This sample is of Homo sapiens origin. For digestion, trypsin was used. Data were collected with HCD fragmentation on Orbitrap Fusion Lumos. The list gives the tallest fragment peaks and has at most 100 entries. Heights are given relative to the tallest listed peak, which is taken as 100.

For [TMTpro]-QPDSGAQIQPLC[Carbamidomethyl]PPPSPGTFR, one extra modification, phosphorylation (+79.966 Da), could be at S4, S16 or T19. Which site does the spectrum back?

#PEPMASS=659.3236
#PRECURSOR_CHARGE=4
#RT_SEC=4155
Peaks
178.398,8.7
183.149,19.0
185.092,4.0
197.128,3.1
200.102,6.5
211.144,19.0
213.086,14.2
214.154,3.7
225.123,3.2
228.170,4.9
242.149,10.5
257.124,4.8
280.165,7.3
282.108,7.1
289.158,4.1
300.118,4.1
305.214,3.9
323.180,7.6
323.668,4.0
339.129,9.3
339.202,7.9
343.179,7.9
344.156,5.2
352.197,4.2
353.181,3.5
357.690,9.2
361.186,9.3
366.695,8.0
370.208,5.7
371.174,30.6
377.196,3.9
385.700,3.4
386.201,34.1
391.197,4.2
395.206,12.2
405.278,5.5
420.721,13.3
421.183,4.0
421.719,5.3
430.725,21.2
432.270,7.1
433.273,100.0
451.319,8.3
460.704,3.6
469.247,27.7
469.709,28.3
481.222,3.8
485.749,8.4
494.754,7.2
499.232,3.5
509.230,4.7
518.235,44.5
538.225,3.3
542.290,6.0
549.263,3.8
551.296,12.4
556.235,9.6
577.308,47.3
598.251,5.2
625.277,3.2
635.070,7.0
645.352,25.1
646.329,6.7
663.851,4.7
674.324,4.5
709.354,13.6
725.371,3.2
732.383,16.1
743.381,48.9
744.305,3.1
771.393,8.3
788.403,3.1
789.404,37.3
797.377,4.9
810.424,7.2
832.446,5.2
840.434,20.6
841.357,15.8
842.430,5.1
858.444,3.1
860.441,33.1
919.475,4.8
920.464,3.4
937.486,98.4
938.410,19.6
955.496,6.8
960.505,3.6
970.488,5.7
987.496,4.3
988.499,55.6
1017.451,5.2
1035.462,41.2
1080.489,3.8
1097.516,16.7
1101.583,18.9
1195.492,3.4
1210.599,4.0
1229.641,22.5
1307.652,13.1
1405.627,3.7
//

Supporting ion data: y5^2+ at 289.158 and y5 at 577.308. Fit: S16, not T19. Supporting ion data: y9^2+ at 518.235, b7 at 988.499 and y9 at 1035.462. Fit: S16, not S4. The modification is located at S16, i.e. [TMTpro]-QPDSGAQIQPLC[Carbamidomethyl]PPPS[Phospho]PGTFR.

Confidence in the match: very strong, 99%
Interpreted peaks: PL-28 internal (183.149), PD-28 internal (185.092), AQ internal (200.102), PL internal (211.144), PD internal (213.086), QI-28 internal (214.154), QI internal (242.149), GAQ internal (257.124), PDS-18 internal (282.108), y5^2+ (289.158), PDS internal (300.118), cleaved tag (305.214), y6-98^2+ (323.668), IQP internal (339.202), SGAQ internal (344.156), QIQ internal (370.208), PLC[Carbamidomethyl] internal (371.174), a1 (405.278), y8-98^2+ (420.721), y7^2+ (421.183), b1 (433.273), y8-18^2+ (460.704), y9-98^2+ (469.247), y8^2+ (469.709), QPLC[Carbamidomethyl] internal (499.232), y9-18^2+ (509.230), y9^2+ (518.235), y10-98^2+ (549.263), PDSGAQ internal (556.235), y5 (577.308), y10^2+ (598.251), b3 (645.352), y6-98 (646.329), b4 (732.383), y7-98 (743.381), y6 (744.305), b5-18 (771.393), b5 (789.404), a6 (832.446), y8-98 (840.434), y7 (841.357), b6-18 (842.430), b6 (860.441), y9-98 (937.486), y8 (938.410), a7 (960.505), b7-18 (970.488), b7 (988.499), y9-18 (1017.451), y9 (1035.462), y10-98 (1097.516), b8 (1101.583), y10 (1195.492), y11-98 (1210.599), b9 (1229.641), y12-98 (1307.652), y12 (1405.627)